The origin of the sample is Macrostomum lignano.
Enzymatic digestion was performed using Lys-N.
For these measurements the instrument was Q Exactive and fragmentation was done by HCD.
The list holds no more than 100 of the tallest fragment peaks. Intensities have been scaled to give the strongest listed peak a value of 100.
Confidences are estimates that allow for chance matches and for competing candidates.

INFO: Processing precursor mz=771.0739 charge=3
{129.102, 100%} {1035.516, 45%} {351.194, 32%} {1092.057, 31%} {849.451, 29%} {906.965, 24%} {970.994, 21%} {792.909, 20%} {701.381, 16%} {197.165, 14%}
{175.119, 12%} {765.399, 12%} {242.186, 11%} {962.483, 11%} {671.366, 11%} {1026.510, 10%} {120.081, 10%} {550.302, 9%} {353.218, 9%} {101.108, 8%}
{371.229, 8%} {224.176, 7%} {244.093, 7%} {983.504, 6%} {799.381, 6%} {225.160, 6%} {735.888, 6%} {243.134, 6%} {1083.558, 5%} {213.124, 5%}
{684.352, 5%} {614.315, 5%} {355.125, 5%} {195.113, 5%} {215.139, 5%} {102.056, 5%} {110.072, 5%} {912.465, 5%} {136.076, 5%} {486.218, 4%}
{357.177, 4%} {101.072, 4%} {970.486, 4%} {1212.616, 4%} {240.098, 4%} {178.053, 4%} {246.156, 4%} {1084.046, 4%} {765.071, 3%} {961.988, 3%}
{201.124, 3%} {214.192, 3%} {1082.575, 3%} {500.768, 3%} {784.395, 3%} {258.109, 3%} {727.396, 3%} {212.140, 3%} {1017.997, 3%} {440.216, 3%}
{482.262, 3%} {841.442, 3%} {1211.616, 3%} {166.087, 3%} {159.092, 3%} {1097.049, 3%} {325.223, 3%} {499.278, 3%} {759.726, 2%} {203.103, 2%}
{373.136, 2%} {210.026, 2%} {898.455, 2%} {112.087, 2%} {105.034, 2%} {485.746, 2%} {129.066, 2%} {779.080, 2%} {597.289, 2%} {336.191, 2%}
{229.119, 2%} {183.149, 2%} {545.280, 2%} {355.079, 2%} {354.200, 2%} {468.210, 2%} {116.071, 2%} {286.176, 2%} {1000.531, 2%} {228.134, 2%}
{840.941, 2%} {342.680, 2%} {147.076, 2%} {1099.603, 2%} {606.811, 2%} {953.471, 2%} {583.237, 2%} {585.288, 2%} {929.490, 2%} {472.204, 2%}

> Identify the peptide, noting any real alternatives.
KLEQDINELEVALDNANRAR
Assignment confidence: near certain, 99%
Could also be: nothing close

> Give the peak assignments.
175.119  y1
246.156  y2
701.381  y6
351.194  y6++
929.490  y8
1000.531  y9
500.768  y9++
1099.603  y10
550.302  y10++
671.366  y12++
735.888  y13++
792.909  y14++
849.451  y15++
906.965  y16++
970.994  y17++
1035.516  y18++
1092.057  y19++
242.186  b2
371.229  b3
614.315  b5
727.396  b6
841.442  b7
970.486  b8
485.746  b8++
1212.616  b10
606.811  b10++
898.455  b16++
684.352  y6-NH3
342.680  y6-NH3++
799.381  y7-NH3
912.465  y8-NH3
983.504  y9-NH3
1082.575  y10-NH3
1211.616  y11-NH3
784.395  y14-NH3++
840.941  y15-NH3++
961.988  y17-H2O++
962.483  y17-NH3++
1026.510  y18-H2O++
224.176  b2-H2O
225.160  b2-NH3
353.218  b3-H2O
354.200  b3-NH3
482.262  b4-NH3
597.289  b5-NH3
101.108  a1
214.192  a2
765.071  precursor-H2O+++
765.399  precursor-NH3+++
201.124  int DI-CO
215.139  int LE-CO
228.134  int IN
229.119  int DI
240.098  int EQ-H2O
243.134  int LE
244.093  int QD
258.109  int EQ
355.125  int EQD-H2O
357.177  int QDI
373.136  int EQD
472.204  int DINE
486.218  int LEQD
101.072  Q immonium
102.056  E immonium
112.087  R-NH3 immonium

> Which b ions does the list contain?
b2, b3, b5, b6, b7, b8, b10 and b16.

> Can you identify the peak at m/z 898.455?
What appears at m/z 898.455 is b16++, namely the first 16 residues (KLEQDINELEVALDNA), charge 2+.

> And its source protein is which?
Paramyosin (A0A1I8JI03), residues 1643 to 1662; it is shared, with other genes numbering 3.